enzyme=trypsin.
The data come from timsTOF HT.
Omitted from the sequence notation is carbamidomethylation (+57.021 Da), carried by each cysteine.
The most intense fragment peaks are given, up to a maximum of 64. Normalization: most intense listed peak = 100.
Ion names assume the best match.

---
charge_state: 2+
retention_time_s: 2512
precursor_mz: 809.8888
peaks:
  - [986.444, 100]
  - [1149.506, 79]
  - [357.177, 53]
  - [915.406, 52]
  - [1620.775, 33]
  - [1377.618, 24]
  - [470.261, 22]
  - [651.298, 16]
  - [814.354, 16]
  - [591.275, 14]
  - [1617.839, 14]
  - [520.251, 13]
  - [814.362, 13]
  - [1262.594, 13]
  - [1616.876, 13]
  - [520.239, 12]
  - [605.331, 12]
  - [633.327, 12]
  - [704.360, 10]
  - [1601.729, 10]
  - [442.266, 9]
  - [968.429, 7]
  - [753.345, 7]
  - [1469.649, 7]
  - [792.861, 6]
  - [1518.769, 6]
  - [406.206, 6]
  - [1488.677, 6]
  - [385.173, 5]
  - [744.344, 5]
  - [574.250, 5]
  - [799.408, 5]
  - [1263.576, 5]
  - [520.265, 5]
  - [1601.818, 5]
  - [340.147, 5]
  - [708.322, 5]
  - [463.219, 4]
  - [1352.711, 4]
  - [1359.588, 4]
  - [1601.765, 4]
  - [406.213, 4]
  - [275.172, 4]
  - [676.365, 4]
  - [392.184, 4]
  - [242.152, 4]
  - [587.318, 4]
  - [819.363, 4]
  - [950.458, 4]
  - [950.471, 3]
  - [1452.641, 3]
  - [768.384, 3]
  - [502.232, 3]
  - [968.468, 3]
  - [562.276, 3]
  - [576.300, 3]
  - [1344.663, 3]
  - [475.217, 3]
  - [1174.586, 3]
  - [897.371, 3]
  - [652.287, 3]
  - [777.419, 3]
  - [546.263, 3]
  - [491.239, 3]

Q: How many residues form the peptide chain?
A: A total of 13 residues.

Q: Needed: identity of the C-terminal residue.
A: K = lysine.

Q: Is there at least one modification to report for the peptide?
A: No modifications to list.

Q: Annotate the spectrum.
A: 275.172 (y2) | 406.213 (y3) | 520.251 (y4) | 651.298 (y5) | 814.362 (y6) | 915.406 (y7) | 986.444 (y8) | 1149.506 (y9) | 1262.594 (y10) | 1377.618 (y11) | 753.345 (y12++) | 242.152 (b2) | 357.177 (b3) | 470.261 (b4) | 633.327 (b5) | 704.360 (b6) | 968.468 (b8) | 968.429 (y8-H2O) | 744.344 (y12-H2O++) | 340.147 (b3-NH3) | 950.458 (b8-H2O) | 442.266 (a4) | 605.331 (a5) | 676.365 (a6) | 392.184 (int DLY) | 463.219 (int DLYA) | 520.239 (int QDLY)

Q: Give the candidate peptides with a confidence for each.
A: IQDLYATYMNMQK 99%

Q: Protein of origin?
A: M13 family peptidase (D1632_14295, A0A3M7L7M8), residues 109 to 121; it is shared, with other genes numbering 1.

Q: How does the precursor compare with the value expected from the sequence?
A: A theoretical m/z of 809.8838 puts the error at +6.1 ppm.

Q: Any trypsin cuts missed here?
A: No missed sites.

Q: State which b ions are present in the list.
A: b2, b3, b4, b5, b6 and b8.